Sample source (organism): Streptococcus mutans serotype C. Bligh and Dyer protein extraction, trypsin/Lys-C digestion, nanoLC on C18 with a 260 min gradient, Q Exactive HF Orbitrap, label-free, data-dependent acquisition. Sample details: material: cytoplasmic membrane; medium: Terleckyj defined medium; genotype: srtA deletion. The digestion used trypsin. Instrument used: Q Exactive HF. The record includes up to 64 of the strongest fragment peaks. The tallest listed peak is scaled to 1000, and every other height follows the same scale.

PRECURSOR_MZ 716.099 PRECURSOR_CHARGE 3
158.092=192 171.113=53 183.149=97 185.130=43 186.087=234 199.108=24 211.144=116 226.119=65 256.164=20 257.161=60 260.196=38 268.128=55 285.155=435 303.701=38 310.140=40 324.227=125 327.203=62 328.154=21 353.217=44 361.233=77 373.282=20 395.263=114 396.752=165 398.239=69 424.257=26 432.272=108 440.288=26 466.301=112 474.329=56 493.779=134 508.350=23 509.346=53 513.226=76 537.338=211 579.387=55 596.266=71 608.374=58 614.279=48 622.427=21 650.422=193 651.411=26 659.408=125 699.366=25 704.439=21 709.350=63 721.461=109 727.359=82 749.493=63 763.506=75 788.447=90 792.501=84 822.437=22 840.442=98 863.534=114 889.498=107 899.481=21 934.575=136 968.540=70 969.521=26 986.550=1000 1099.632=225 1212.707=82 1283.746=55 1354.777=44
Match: NAVLPLLAAAILPTEGQTLLK, high
Modified residues: none; Molecular formula: C99H172N24O28; Theoretical neutral mass: 2145.2773 Da; Backbone bonds with an ion: 16 of 20; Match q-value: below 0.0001; Source protein: UDP-N-acetylglucosamine 1-carboxyvinyltransferase 1 (murA1, Q8DT57); Organism: Streptococcus mutans; Residues whose order the peaks leave open: N1-A2, P5-L6, G16-Q17, L20-K21
Assignments: y9 986.550; b3 285.155; b2 186.087; y10 1099.632; internal-PLLAAA 537.338; a2 158.092; b10 934.575; y9^2+ 493.779; y6 659.408; internal-LPL 324.227; internal-LP 211.144; internal-PLLA 395.263; b9 863.534; internal-PLLAA 466.301; b7 721.461; y8 889.498; internal-LP-28 183.149; y7 788.447; b8 792.501; y11 1212.707; internal-PTEGQ 513.226; y9-18 968.540; b4 398.239; internal-LAAA 327.203; a3 257.161; b6 608.374; y4 474.329; b3-17 268.128; y12 1283.746; internal-AV 171.113; internal-PTEGQT 614.279; y13 1354.777; internal-LA 185.130; y2 260.196; y9-17 969.521; internal-PT 199.108; b7-17 704.439; internal-LAA 256.164; y3 373.282